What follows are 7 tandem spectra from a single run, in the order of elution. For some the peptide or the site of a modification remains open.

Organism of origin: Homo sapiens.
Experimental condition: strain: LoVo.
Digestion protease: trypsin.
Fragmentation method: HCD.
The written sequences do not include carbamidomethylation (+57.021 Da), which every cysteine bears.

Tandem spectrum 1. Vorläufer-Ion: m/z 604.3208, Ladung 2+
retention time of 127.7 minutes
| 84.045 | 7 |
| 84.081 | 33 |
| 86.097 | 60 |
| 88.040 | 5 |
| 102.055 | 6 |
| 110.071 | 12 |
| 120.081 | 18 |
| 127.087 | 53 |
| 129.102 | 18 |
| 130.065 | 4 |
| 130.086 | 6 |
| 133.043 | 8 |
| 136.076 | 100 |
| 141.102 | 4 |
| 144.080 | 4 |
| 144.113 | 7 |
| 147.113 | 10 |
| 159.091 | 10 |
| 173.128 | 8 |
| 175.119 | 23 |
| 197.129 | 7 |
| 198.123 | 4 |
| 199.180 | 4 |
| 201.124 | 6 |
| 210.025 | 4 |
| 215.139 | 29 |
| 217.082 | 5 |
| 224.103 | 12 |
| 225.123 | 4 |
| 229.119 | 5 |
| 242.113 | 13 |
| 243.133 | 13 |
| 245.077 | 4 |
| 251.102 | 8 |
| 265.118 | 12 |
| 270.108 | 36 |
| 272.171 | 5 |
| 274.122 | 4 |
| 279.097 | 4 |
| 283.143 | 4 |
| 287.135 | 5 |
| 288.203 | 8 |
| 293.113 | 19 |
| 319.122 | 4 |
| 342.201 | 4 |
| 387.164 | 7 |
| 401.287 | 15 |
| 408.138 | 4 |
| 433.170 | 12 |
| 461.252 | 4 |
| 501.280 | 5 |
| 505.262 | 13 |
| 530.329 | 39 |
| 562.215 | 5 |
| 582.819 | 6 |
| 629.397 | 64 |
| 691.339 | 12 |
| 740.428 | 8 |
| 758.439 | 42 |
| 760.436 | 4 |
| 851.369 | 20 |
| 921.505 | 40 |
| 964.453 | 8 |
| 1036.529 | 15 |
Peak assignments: {"y1": 175.119, "y2": 288.203, "y3": 401.287, "y4": 530.329, "y5": 629.397, "y6": 758.439, "y7": 921.505, "y7 2+": 461.252, "y8": 1036.529, "b2": 287.135, "y6-H2O": 740.428, "b2-NH3": 270.108, "b3-NH3": 433.170, "b4-NH3": 562.215, "a1": 144.113, "int EV-CO": 201.124, "int EL-CO": 215.139, "int EL-H2O": 225.123, "int EV": 229.119, "int EL": 243.133, "int DY-CO": 251.102, "int YE-CO": 265.118, "int DY": 279.097, "int YE": 293.113, "int VEL": 342.201, "int DYE": 408.138, "imm E-H2O": 84.045, "imm K-NH3": 84.081, "imm L/I": 86.097, "imm D": 88.040, "imm E": 102.055, "imm Y": 136.076}
Possible identities:
1. [+43.0058]-KDYEVELLR, 0.99
Modified residues: carbamylation on the N-terminus; Calculated monoisotopic mass: 1206.6245 Da; Backbone bonds with an ion: 8 of 8; From protein: Nucleolar transcription factor 1 (UBTF, P17480); Location: 352-360; Precursor neutral mass: 1206.627 Da

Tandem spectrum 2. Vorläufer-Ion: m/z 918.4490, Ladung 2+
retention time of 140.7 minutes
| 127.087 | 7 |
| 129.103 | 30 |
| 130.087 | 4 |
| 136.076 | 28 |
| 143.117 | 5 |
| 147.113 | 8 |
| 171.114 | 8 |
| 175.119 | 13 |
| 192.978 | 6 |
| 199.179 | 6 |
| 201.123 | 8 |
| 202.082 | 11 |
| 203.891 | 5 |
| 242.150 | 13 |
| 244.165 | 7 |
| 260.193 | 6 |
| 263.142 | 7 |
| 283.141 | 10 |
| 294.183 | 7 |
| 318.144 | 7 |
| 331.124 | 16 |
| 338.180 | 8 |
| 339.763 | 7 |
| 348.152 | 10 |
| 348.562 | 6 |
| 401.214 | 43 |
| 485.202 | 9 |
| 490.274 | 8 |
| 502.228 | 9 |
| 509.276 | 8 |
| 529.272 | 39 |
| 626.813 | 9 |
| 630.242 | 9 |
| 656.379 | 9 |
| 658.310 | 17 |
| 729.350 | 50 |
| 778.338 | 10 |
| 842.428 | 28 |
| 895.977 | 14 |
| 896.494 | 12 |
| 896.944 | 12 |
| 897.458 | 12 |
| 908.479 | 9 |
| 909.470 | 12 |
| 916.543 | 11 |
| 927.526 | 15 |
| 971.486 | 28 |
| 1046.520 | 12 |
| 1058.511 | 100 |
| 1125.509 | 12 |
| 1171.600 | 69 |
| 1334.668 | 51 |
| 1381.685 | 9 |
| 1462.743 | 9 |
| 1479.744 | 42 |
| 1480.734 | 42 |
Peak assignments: {"y1": 175.119, "y3": 401.214, "y4": 529.272, "y5": 658.310, "y6": 729.350, "y7": 842.428, "y8": 971.486, "y9": 1058.511, "y10": 1171.600, "y11": 1334.668, "y12": 1462.743, "b4": 502.228, "b4-NH3": 485.202, "int LS": 201.123, "imm Y": 136.076}
Possible identities:
1. [+43.0058]-NSEKYLSELAEQPER, 0.55
2. NSEK[+43.0058]YLSELAEQPER, 0.30
The doubt is over which residue is modified.
From protein: Histone acetyltransferase KAT8 (KAT8, Q9H7Z6); Location: 122-136; Precursor neutral mass: 1834.883 Da

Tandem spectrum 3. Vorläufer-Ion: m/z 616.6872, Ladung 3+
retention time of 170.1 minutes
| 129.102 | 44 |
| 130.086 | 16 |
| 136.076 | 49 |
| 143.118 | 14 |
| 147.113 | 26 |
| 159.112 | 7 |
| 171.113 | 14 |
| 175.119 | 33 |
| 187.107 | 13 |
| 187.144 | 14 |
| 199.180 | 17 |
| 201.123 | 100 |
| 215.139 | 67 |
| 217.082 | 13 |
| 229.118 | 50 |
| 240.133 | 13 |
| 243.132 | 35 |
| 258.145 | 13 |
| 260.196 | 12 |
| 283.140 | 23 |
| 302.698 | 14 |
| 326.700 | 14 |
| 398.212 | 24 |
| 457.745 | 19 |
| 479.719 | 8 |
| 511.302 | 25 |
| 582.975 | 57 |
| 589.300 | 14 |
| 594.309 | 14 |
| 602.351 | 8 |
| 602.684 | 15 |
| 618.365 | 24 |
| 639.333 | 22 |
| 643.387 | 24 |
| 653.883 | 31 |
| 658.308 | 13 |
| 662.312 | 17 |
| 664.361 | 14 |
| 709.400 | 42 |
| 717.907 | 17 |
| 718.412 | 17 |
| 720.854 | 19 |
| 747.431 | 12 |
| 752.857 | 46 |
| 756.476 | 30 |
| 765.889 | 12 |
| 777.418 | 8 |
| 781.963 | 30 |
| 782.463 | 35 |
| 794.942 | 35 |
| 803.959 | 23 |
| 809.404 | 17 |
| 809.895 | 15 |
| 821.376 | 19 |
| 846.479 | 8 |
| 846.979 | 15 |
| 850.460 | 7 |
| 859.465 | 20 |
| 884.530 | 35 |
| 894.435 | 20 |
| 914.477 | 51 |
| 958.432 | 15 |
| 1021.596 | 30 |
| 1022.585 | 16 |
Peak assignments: {"y1": 175.119, "y5": 643.387, "y6": 756.476, "y7": 884.530, "y8": 1021.596, "y8 2+": 511.302, "y10 2+": 618.365, "y11 2+": 653.883, "y12 2+": 717.907, "y13 2+": 781.963, "y14 2+": 846.479, "y12-NH3 2+": 709.400, "a1": 129.102, "a2": 258.145, "y12 2+ isotope": 718.412, "y13 2+ isotope": 782.463, "y14 2+ isotope": 846.979}
Possible identities:
1. [+43.0058]-IEKQATLHQLNQILR, 0.99
Modified residues: carbamylation on the N-terminus; Calculated monoisotopic mass: 1847.0377 Da; Backbone bonds with an ion: 10 of 14; From protein: Mediator of RNA polymerase II transcription subunit 14 (MED14, O60244); Location: 186-200; Precursor neutral mass: 1847.040 Da

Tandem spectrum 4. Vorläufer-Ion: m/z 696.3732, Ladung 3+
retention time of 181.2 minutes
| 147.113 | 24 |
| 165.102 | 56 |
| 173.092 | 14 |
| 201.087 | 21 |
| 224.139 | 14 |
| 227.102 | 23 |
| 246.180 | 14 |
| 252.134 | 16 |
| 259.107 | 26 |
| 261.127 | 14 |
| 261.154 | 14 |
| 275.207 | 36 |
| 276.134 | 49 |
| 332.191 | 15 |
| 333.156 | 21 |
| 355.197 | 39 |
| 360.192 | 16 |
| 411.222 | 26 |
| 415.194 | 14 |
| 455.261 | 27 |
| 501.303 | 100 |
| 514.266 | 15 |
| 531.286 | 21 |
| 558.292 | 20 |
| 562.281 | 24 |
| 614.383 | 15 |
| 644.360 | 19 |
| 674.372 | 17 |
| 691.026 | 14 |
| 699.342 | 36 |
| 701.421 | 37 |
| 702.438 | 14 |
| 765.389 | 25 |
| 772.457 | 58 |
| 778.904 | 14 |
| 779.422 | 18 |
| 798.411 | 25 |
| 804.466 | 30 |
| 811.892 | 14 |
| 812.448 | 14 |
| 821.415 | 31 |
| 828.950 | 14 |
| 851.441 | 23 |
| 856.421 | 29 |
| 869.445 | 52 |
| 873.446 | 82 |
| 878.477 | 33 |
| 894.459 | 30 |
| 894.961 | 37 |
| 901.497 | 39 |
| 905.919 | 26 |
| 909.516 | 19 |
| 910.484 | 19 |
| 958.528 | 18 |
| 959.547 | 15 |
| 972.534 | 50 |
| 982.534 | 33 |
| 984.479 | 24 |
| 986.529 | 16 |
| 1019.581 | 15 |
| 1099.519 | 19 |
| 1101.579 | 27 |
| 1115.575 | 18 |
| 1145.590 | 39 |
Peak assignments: {"y1": 147.113, "y2": 275.207, "y4": 501.303, "y5": 614.383, "y6": 701.421, "y7": 772.457, "y8": 901.497, "y9": 972.534, "y10": 1101.579, "y14 2+": 778.904, "b4": 531.286, "b7": 873.446, "b8": 986.529, "b9": 1115.575, "b9 2+": 558.292, "b2-NH3": 252.134, "b3-NH3": 415.194, "b4-NH3": 514.266, "b7-NH3": 856.421, "int PEK": 355.197, "int PYV": 360.192}
Possible identities:
1. [+43.0058]-KPYVLNDLEAEASLPEKK, 0.99
Modified residues: carbamylation on the N-terminus; Calculated monoisotopic mass: 2086.0946 Da; Backbone bonds with an ion: 11 of 17; From protein: Nucleolar protein 16 (NOP16, Q9Y3C1); Location: 90-107; Precursor neutral mass: 2086.098 Da

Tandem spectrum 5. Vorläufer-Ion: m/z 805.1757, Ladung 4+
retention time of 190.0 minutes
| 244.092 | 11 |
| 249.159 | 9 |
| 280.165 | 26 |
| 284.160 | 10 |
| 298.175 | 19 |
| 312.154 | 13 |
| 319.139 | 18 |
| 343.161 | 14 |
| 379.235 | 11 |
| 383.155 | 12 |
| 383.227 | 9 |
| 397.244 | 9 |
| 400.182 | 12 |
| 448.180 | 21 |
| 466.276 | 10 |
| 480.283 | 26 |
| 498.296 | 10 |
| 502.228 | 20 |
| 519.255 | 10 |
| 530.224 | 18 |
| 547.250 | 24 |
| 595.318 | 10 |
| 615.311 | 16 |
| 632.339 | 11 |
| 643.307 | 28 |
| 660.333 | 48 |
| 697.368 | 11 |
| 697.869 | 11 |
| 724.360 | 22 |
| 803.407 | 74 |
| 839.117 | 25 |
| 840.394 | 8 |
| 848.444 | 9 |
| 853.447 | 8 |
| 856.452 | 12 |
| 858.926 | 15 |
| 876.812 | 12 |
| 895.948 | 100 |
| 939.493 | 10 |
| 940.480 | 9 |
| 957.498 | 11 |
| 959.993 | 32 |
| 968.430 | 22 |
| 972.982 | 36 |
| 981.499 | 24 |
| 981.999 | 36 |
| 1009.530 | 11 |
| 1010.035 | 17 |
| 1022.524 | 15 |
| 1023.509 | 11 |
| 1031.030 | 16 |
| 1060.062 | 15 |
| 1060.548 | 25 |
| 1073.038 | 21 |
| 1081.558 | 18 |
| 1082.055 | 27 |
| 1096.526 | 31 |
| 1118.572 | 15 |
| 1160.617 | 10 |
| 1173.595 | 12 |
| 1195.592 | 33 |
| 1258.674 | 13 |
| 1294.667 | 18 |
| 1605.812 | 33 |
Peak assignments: {"y3": 466.276, "y4": 595.318, "y5": 724.360, "y7": 968.430, "y8": 1096.526, "y9": 1195.592, "y10": 1294.667, "y11 2+": 697.368, "y13": 1605.812, "y13 2+": 803.407, "y15 2+": 895.948, "y16 2+": 981.499, "y17 2+": 1031.030, "y18 2+": 1081.558, "y22 3+": 853.447, "b3": 319.139, "b4": 448.180, "b5": 547.250, "b6": 660.333, "b8": 856.452, "b9": 957.498, "y14-NH3 2+": 858.926, "y16-NH3 2+": 972.982, "y17-NH3 2+": 1022.524, "y18-NH3 2+": 1073.038, "b5-NH3": 530.224, "b6-NH3": 643.307, "b9-H2O": 939.493, "b9-NH3": 940.480, "a5": 519.255, "a6": 632.339, "int NE": 244.092, "int PVT-H2O": 280.165, "int PVT": 298.175, "int PDV": 312.154, "int NEV": 343.161, "int PVTV": 397.244, "int GNEV": 400.182, "y11 2+ isotope": 697.869, "y16 2+ isotope": 981.999, "y18 2+ isotope": 1082.055}
Possible identities:
1. FGNEVIPVTVTVK[+43.0058]GQPDVVVKEDEEYKR, 0.99
Modified residues: carbamylation on K13; Calculated monoisotopic mass: 3216.6667 Da; Backbone bonds with an ion: 19 of 27; From protein: Acetyl-CoA acetyltransferase, mitochondrial (ACAT1, P24752); Location: 231-258; Precursor neutral mass: 3216.674 Da

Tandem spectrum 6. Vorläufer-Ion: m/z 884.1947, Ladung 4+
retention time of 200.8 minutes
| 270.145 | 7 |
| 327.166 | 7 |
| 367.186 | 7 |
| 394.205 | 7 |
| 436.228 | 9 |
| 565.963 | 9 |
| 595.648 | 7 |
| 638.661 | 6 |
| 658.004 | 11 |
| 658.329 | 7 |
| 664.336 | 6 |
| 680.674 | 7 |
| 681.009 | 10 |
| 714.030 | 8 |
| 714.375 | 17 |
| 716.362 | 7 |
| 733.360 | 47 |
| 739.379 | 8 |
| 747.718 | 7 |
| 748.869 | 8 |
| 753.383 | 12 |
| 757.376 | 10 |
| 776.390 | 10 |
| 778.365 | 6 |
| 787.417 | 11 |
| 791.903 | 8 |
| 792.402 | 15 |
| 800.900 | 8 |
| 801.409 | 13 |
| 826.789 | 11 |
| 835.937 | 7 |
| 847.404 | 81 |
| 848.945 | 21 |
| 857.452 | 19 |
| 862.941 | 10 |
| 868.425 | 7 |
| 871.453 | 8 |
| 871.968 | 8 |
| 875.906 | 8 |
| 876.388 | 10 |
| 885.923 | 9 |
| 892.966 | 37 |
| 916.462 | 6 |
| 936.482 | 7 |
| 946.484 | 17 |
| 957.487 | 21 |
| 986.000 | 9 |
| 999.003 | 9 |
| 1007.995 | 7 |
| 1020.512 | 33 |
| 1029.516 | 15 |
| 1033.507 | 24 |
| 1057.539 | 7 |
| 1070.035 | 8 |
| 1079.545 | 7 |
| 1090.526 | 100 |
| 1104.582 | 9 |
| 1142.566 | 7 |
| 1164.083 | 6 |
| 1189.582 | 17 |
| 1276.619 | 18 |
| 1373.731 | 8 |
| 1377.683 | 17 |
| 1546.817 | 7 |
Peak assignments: {"y3": 436.228, "y6": 733.360, "y6 2+": 367.186, "y7": 847.404, "y8": 946.484, "y9": 1033.507, "y10": 1090.526, "y11": 1189.582, "y12": 1276.619, "y13": 1377.683, "b12 2+": 664.336, "b15 2+": 800.900, "b16 2+": 857.452, "b17 2+": 892.966, "b17 3+": 595.648, "b18 2+": 957.487, "b18 3+": 638.661, "b19 2+": 986.000, "b20 2+": 1029.516, "b22 3+": 753.383, "b14-NH3 2+": 748.869, "b15-H2O 2+": 791.903, "b15-NH3 2+": 792.402, "b16-NH3 2+": 848.945, "b20-H2O 2+": 1020.512, "b21-H2O 2+": 1070.035, "b23-H2O 2+": 1164.083, "b15 2+ isotope": 801.409}
Possible identities:
1. [+43.0058]-KLKTEQGGAHFSVSSLAEGSVTSVGSVNPAENFR, 0.90
Modified residues: carbamylation on the N-terminus; Calculated monoisotopic mass: 3532.7546 Da; Backbone bonds with an ion: 16 of 33; From protein: X-ray repair cross-complementing protein 5 (XRCC5, P13010); Location: 566-599; Precursor neutral mass: 3532.750 Da

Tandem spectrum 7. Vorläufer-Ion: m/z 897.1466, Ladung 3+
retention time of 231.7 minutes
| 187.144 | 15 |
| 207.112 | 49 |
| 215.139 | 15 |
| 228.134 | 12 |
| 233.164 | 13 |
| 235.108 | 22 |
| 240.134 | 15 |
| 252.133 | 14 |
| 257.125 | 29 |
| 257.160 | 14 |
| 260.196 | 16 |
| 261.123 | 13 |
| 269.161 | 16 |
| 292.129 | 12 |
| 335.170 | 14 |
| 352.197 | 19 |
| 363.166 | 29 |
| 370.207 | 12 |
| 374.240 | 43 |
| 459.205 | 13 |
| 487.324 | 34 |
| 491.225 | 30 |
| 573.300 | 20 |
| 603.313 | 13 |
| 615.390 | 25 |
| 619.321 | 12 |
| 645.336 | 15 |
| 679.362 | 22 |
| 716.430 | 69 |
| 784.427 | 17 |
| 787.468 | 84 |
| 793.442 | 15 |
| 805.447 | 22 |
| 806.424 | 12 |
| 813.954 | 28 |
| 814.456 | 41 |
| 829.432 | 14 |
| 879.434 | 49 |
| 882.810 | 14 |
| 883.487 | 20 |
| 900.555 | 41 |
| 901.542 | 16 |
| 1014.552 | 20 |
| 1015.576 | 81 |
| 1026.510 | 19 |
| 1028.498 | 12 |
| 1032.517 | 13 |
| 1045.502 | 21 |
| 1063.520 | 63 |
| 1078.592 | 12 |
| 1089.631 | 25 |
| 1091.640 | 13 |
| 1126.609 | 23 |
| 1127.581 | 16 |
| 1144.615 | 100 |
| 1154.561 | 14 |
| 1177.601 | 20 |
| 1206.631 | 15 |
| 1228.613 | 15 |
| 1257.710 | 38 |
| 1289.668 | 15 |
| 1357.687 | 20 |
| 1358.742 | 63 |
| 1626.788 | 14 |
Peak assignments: {"y2": 260.196, "y3": 374.240, "y4": 487.324, "y5": 615.390, "y6": 716.430, "y7": 787.468, "y8": 900.555, "y9": 1015.576, "y10": 1144.615, "y11": 1257.710, "y12": 1358.742, "y14 2+": 813.954, "b2": 235.108, "b3": 363.166, "b4": 491.225, "b5": 619.321, "b7": 879.434, "b9": 1063.520, "y10-H2O": 1126.609, "y10-NH3": 1127.581, "y14-NH3 2+": 805.447, "b9-H2O": 1045.502, "a2": 207.112, "a3": 335.170, "int TI-CO": 187.144, "int TI": 215.139, "int LN": 228.134, "int QQ": 257.125, "int QK": 257.160, "int PY": 261.123, "int PK[+43.0058]": 269.161, "int YQ": 292.129, "int PK[+43.0058]T-H2O": 352.197, "int PK[+43.0058]T": 370.207, "int TIED": 459.205, "y14 2+ isotope": 814.456}
Possible identities:
1. AYQQKPYPSPK[+43.0058]TIEDLATQLNLK, 0.99
Modified residues: carbamylation on K11; Calculated monoisotopic mass: 2688.4123 Da; Backbone bonds with an ion: 17 of 22; From protein: Homeobox protein cut-like 1 (CUX1, P39880); Location: 1262-1284; Precursor neutral mass: 2688.418 Da